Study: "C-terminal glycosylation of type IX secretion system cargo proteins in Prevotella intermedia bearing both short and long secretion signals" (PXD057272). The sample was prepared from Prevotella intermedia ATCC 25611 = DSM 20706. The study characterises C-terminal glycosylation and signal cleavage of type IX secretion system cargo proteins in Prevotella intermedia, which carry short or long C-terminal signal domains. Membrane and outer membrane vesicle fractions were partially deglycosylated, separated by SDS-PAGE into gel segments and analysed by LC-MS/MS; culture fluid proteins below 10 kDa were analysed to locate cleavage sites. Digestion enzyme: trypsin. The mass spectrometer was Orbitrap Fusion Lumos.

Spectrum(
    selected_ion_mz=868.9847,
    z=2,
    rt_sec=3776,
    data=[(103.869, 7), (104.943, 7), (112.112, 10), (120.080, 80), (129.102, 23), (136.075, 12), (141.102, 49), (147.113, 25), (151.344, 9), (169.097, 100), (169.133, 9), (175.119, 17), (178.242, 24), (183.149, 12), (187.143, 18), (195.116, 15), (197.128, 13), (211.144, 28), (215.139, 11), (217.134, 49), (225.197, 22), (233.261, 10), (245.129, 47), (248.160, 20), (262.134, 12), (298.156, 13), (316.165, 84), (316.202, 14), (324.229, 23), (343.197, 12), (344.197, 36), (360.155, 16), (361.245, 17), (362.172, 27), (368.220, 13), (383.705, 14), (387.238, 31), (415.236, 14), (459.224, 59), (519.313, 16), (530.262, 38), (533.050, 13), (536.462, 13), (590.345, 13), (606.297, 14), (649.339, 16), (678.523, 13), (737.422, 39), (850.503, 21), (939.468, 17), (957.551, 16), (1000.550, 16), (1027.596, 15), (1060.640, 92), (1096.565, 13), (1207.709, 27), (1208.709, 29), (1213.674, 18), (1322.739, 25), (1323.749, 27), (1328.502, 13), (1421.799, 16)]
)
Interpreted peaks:
F immonium 120.080
y1-H2O 129.102
a2 141.102
y1 147.113
b2 169.097
internal PI-CO 183.149
internal LT-CO 187.143
internal LT-H2O 197.128
internal PI 211.144
internal LT 215.139
internal PF-CO 217.134
internal PF 245.129
y2 248.160
b3-H2O 298.156
b3 316.165
internal PII 324.229
internal ASAL 343.197
internal PFV 344.197
internal DFP 360.155
y3 361.245
internal FVD 362.172
a4 387.238
b4 415.236
internal PFVD 459.224
y5 519.313
b5 530.262
y6 590.345
y7 737.422
y8 850.503
b9 1000.550
y10 1060.640
y11 1207.709
y11 13C 1208.709
y12 1322.739
y12 13C 1323.749
y13 1421.799
Peptide candidates: {"APFVDFPIIFASALTK": "secure"}
Mods: none; Theoretical neutral mass: 1735.9549 Da; Mass error: -0.0 ppm; Matched intensity: 77%; Bond coverage: 12 of 15; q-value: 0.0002; Source protein: GTPase Der (der, A0A0S3ULG1); Precursor neutral mass: 1735.955 Da; Termini: one end was not made by the enzyme; Residues whose order the peaks leave open: A1-P2, P7-I8, S12-A13